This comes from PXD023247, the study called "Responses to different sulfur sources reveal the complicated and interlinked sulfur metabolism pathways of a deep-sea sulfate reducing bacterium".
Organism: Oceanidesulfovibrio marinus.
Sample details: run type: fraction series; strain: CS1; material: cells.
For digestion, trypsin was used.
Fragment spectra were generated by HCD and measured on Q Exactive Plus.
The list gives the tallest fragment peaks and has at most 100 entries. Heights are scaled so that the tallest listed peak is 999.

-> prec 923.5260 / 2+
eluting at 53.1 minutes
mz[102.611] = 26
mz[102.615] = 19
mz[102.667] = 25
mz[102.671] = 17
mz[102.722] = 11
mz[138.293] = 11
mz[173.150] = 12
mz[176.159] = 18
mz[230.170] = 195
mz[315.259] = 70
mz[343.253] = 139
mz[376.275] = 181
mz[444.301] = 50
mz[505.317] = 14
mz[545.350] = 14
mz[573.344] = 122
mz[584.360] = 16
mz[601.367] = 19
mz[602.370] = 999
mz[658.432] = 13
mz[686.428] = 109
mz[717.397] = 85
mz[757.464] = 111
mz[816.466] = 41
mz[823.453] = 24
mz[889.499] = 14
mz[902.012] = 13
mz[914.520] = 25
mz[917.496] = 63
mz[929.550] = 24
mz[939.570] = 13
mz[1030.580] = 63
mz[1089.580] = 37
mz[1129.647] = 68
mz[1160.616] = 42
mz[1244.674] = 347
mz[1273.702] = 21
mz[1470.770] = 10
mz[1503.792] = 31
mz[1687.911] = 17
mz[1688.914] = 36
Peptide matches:
#1 (tmt)-ITELAC(cam)LVDPEK(tmt) 0.99
PTMs: a TMT 6/10/11-plex tag on the N-terminus, carbamidomethylation on C6 and a TMT 6/10/11-plex tag on K12 | Calculated monoisotopic mass: 1845.0323 Da | Error: +2.8 ppm | Share of listed intensity explained: 92% | Bonds covered: 11 of 11 | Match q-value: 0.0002
Assigned peaks: 376.28 = y1; 505.32 = y2; 602.37 = y3; 717.40 = y4; 816.47 = y5; 929.55 = y6; 1089.58 = y7; 1160.62 = y8; 1273.70 = y9; 1503.79 = y11; 343.25 = b1; 444.30 = b2; 573.34 = b3; 686.43 = b4; 757.46 = b5; 917.50 = b6; 1030.58 = b7; 1129.65 = b8; 1244.67 = b9; 1470.77 = b11; 584.36 = y3-H2O; 315.26 = a1; 545.35 = a3; 658.43 = a4; 889.50 = a6; 914.52 = precursor-H2O²⁺; 230.17 = tag ion